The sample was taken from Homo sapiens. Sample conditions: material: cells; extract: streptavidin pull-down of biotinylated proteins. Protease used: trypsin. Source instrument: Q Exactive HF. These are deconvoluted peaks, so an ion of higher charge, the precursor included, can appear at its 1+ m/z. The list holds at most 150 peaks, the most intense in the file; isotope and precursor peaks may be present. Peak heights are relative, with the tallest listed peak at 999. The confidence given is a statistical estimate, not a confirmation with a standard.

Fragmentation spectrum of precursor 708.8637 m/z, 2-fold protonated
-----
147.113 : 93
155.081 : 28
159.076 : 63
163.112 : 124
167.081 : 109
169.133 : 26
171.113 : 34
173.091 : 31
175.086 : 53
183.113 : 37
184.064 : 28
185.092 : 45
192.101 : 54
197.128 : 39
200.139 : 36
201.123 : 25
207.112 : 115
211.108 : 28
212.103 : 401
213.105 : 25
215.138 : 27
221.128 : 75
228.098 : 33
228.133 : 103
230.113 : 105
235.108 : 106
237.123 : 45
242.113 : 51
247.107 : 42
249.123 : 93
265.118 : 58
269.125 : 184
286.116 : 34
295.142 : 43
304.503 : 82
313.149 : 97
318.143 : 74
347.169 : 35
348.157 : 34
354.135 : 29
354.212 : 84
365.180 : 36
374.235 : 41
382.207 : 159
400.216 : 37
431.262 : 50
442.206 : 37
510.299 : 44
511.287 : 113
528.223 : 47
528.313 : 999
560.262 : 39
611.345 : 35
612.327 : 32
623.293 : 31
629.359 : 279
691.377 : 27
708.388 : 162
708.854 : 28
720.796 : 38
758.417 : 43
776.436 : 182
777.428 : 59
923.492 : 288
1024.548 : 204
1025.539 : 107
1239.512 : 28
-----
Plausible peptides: {"GTAYTFFTPGNLK": "secure, 99%"}
Modifications: none
Explained intensity: 69%
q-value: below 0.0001
Taxon: Homo sapiens
Neutral mass: 1415.713 Da
Fragment ions:
- y1, 147.113
- y3, 374.235
- y4, 431.262
- y5, 528.313
- y6, 629.359
- y7, 776.436
- y8, 923.492
- y9, 1024.548
- b2, 159.076
- b3, 230.113
- y5-NH3, 511.287
- y6-H2O, 611.345
- y6-NH3, 612.327
- y7-H2O, 758.417
- b3-H2O, 212.103
- b6-H2O, 623.293
- int PG, 155.081
- int TA, 173.091
- int NL-CO, 200.139
- int AY-CO, 207.112
- int TF-CO, 221.128
- int NL, 228.133
- int AY, 235.108
- int YT-CO, 237.123
- int YT-H2O, 247.107
- int TF, 249.123
- int YT, 265.118
- int PGN, 269.125
- int FF, 295.142
- int PGNL, 382.207
- b3-H2O 13C, 213.105